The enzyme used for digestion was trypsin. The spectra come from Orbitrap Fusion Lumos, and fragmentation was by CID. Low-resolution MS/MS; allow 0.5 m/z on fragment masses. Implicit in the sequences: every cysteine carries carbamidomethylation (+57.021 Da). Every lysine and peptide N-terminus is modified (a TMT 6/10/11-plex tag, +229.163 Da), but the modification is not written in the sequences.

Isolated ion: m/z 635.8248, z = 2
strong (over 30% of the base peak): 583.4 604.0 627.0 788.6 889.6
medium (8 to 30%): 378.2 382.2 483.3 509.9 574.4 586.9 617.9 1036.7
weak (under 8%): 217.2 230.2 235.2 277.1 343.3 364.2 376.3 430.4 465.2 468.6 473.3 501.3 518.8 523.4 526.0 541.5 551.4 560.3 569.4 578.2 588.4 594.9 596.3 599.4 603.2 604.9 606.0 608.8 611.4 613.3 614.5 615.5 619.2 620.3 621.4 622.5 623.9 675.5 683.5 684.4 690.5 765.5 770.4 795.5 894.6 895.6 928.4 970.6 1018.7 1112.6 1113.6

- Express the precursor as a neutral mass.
  Neutral mass = 2 × (m/z − 1.00728) = 1269.635 Da.

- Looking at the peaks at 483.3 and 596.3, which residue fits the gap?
  The interval measures 113.0 and matches leucine or isoleucine (L/I), residue mass 113.1.

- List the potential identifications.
  #1 LSASSLTM(+15.99)ES (prob. 0.99)

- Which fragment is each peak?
  * 627.0 = precursor-H2O++
* 788.6 = b6
* 889.6 = b7
* 1036.7 = b8
* 483.3 = y4
* 382.2 = y3
* 588.4 = b4
* 501.3 = b3
* 770.4 = y7
* 596.3 = y5
* 675.5 = b5
* 683.5 = y6
* 217.2 = y2-H2O
* 473.3 = a3
* 235.2 = y2
* 578.2 = y5-H2O
* 684.4 = y6 isotope
* 465.2 = y4-H2O
* 430.4 = b2
* 928.4 = y9
* 364.2 = y3-H2O
* 1018.7 = b8-H2O
* 343.3 = b1

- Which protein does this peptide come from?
  Heterogeneous nuclear ribonucleoprotein U (HNRNPU, Q00839), residues 306 to 315.

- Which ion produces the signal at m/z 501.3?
  Assignment for m/z 501.3: b3, i.e. the first 3 residues (LSA), charge 1+.

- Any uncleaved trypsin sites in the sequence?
  Missed cleavages: none.